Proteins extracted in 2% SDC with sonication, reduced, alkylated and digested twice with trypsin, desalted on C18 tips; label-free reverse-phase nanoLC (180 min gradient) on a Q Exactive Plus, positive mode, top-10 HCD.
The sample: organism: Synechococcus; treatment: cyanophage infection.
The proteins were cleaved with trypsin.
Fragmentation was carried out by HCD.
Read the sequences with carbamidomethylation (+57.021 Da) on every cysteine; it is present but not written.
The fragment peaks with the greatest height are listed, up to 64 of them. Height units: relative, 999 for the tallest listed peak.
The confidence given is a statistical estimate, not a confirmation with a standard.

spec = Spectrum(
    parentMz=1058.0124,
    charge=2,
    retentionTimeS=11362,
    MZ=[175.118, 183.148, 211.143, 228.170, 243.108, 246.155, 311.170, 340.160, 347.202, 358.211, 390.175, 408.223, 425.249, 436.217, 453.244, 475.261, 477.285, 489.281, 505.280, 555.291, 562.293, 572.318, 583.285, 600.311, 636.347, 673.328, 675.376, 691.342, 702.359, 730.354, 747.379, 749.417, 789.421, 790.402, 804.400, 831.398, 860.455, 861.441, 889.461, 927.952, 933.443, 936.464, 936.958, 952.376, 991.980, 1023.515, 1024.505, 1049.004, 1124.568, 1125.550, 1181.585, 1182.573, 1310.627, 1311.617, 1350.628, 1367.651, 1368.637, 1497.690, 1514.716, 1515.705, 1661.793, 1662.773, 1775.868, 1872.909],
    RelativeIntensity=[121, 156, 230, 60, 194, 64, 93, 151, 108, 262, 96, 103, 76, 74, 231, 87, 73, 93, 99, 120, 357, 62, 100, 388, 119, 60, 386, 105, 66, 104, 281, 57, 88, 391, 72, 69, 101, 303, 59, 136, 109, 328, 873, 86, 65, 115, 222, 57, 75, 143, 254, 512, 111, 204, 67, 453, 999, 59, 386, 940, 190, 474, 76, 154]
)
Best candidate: GGQPLFFGEGTYAN[+0.9840]LSQTAR - confident
PTMs: deamidation on N14 | Theoretical neutral mass: 2114.0069 Da | Mass error: +1.6 ppm | Bonds covered: 17 of 19 | Precursor neutral mass: 2114.010 Da
Peaks accounted for: 175.118 y1 | 183.148 int PL-CO | 211.143 int PL | 243.108 b3 | 246.155 y2 | 340.160 b4 | 347.202 y3 | 358.211 int PLF | 425.249 a5 | 436.217 b5-NH3 | 453.244 b5 | 475.261 y4 | 505.280 int PLFF | 562.293 y5 | 572.318 a6 | 583.285 b6-NH3 | 600.311 b6 | 675.376 y6 | 691.342 int PLFFGE | 730.354 b7-NH3 | 747.379 b7 | 790.402 y7 | 804.400 b8 | 861.441 y8 | 927.952 y17-H2O²⁺ | 933.443 b9 | 936.958 y17²⁺ | 991.980 y18-H2O²⁺ | 1024.505 y9 | 1049.004 p-H2O²⁺ | 1125.550 y10 | 1182.573 y11 | 1311.617 y12 | 1350.628 y13-H2O | 1368.637 y13 | 1497.690 y14-H2O | 1515.705 y14 | 1662.773 y15 | 1775.868 y16 | 1872.909 y17